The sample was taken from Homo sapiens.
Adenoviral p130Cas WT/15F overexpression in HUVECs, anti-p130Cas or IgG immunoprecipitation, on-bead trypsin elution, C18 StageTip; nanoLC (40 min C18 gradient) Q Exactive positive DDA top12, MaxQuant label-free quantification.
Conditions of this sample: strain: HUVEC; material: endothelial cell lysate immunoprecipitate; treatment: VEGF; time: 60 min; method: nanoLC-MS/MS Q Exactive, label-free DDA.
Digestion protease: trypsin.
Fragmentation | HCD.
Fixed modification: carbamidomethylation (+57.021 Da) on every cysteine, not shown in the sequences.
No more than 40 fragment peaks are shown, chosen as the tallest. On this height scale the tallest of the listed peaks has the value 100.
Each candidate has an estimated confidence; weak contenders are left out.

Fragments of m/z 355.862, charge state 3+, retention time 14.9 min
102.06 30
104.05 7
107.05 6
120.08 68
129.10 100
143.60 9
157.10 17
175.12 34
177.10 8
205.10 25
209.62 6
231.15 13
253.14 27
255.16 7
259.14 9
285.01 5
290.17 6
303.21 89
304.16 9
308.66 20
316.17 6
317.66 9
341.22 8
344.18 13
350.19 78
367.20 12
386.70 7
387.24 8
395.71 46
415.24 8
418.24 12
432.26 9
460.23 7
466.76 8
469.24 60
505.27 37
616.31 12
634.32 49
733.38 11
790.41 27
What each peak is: y1 = 175.12 | y2 = 303.21 | y3 = 418.24 | y3++ = 209.62 | y4 = 505.27 | y4++ = 253.14 | y5 = 634.32 | y5++ = 317.66 | y6 = 733.38 | y6++ = 367.20 | y7 = 790.41 | y7++ = 395.71 | y8++ = 469.24 | b4 = 432.26 | y2-NH3++ = 143.60 | y5-H2O = 616.31 | y5-H2O++ = 308.66 | y7-H2O++ = 386.70 | y8-H2O++ = 460.23 | b2-NH3 = 259.14 | b3-NH3 = 316.17 | b4-NH3 = 415.24 | precursor-NH3+++ = 350.19 | int GV-CO = 129.10 | int GV = 157.10 | int FG-CO = 177.10 | int FG = 205.10 | int FGV = 304.16 | imm(E) = 102.06 | imm(F) = 120.08
Match: KFGVESDKR [almost certain]
Chemical formula: C46H76N14O15; Calculated mass: 1064.5615 Da; Backbone bonds with an ion: 8 of 8; Neutral mass: 1064.564 Da; Stretches of unproven order: none